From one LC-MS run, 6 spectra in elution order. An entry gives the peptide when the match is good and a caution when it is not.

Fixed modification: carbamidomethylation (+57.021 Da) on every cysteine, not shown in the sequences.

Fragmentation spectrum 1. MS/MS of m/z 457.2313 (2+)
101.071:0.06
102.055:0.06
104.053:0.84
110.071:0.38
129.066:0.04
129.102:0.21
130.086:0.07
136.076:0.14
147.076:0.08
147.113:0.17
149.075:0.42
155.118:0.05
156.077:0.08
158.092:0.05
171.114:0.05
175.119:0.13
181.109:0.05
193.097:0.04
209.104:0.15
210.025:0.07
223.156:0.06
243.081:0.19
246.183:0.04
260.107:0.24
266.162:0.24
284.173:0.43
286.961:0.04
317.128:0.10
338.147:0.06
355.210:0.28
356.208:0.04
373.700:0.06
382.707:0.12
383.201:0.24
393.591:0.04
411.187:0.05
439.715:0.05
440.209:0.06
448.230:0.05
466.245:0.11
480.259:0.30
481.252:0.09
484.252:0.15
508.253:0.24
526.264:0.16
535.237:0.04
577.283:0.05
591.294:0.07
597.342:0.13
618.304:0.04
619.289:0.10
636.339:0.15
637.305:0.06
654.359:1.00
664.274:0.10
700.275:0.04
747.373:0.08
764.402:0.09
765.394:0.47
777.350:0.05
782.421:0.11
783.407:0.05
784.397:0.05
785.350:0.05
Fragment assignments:
101.071 Q immonium
102.055 E immonium
104.053 M immonium
110.071 H immonium
129.102 y1-18
130.086 y1-17
147.113 y1
171.114 internal GL
181.109 internal AH-28
209.104 internal AH
243.081 b2-17
260.107 b2
266.162 y2-18
284.173 y2
317.128 b3
338.147 internal EAH
355.210 y3
382.707 y7-18(2+)
383.201 y7-17(2+)
448.230 p-18(2+)
466.245 y4-18
484.252 y4
597.342 y5
654.359 y6
764.402 y7-18
765.394 y7-17
782.421 y7
Assignment: MQGLEAHK
Confidence: 99%
Chemical formula: C38H64N12O12S; Precursor mass error: -0.8 ppm; Organism: Homo sapiens; Observed mass: 912.448 Da

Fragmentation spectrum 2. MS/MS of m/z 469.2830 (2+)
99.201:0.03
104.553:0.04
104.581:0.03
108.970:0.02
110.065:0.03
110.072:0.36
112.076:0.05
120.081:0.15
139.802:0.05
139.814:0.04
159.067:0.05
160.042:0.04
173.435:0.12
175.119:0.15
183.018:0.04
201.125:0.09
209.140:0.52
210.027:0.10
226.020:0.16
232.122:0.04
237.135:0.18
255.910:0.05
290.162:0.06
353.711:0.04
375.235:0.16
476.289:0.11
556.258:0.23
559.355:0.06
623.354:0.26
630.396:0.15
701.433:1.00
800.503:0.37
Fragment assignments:
110.072 H immonium
175.119 y1
201.125 internal SL
209.140 a2
237.135 b2
290.162 b3-18
559.355 y5
630.396 y6
701.433 y7
800.503 y8
Assignment: HVAAASLIR
Confidence: 99%
Chemical formula: C41H72N14O11; Precursor mass error: +1.0 ppm; Organism: Homo sapiens; Observed mass: 936.551 Da

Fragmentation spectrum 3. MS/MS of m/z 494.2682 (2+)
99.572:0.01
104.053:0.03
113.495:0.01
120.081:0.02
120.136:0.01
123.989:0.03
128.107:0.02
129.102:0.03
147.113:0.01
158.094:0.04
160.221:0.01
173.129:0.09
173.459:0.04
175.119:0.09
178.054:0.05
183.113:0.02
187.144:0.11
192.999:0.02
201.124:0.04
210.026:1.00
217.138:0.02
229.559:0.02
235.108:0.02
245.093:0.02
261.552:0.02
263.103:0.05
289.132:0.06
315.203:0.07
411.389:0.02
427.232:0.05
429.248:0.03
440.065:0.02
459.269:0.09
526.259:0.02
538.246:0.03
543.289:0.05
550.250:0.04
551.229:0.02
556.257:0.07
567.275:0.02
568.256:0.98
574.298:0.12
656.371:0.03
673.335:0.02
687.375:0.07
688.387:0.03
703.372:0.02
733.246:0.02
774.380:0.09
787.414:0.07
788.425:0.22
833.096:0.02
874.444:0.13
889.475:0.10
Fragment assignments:
104.053 M immonium
129.102 y1-18
147.113 y1
173.129 a2
183.113 b2-18
201.124 b2
315.203 y3
429.248 y4
526.259 y5-17
543.289 y5
656.371 y6
673.335 b6
787.414 y7
874.444 y8
Assignment: ISMINNPAK
Confidence: 99%
Chemical formula: C42H74N12O13S; Precursor mass error: -0.1 ppm; Organism: Homo sapiens; Observed mass: 986.522 Da

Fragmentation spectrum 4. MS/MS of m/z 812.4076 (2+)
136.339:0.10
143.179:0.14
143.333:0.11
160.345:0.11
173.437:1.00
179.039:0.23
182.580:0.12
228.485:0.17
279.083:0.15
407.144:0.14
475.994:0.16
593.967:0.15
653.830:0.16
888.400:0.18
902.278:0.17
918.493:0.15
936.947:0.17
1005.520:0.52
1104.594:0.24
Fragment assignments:
279.083 b2
407.144 b3
918.493 y9
1005.520 y10
1104.594 y11
Assignment: MM(+15.99)QLVSSGVENALTK
Confidence: 45%
Competing matches: M(+15.99)MQLVSSGVENALTK, 40%
Too few site-determining ions to place the modification firmly.
Organism: Homo sapiens; Observed mass: 1622.801 Da

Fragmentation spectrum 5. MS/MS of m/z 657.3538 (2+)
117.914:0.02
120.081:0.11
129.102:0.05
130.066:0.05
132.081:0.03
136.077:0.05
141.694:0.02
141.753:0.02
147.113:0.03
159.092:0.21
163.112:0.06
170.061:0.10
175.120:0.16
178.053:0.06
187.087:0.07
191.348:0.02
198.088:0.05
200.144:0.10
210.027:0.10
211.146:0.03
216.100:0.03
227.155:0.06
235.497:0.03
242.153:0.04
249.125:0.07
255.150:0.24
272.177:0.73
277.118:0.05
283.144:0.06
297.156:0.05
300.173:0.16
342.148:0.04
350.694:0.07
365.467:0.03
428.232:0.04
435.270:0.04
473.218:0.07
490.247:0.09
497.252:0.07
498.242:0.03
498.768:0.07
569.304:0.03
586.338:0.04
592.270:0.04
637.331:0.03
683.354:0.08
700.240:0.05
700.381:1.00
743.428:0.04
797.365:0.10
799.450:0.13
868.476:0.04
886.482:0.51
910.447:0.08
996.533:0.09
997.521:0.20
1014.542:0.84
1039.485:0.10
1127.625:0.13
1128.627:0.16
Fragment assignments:
159.092 W immonium
175.120 y1
198.088 internal QS-18
211.146 internal PI
216.100 internal QS
242.153 internal IQ
272.177 a2
300.173 b2
350.694 y5(2+)
428.232 b3
473.218 y3-17
490.247 y3
497.252 b4-18
498.242 b4-17
498.768 y8-18(2+)
683.354 y5-17
700.381 y5
799.450 y6
868.476 y7-18
886.482 y7
996.533 y8-18
997.521 y8-17
1014.542 y8
1127.625 y9
1128.627 y9 iso1
Assignment: WIQSVPIWER
Confidence: 99%
Chemical formula: C63H92N16O15; Precursor mass error: +0.2 ppm; Organism: Homo sapiens; Observed mass: 1312.693 Da

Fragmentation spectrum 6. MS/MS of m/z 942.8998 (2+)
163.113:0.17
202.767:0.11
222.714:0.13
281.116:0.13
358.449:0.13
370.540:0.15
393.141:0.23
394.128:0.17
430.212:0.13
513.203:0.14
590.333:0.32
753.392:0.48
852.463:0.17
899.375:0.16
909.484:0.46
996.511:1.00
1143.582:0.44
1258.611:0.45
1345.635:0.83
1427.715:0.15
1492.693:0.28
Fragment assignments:
281.116 y2
430.212 b4
Assignment: VWGSPGGEGTGDLDEFDF
Confidence: 60%
Observed mass: 1883.785 Da

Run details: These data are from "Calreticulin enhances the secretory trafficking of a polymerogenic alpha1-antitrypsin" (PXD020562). Species sampled: Homo sapiens. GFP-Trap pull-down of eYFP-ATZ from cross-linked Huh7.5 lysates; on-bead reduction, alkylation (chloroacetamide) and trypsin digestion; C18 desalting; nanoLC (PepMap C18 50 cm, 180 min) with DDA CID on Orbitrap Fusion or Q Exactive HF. Enzyme: trypsin. Fragmentation type: HCD.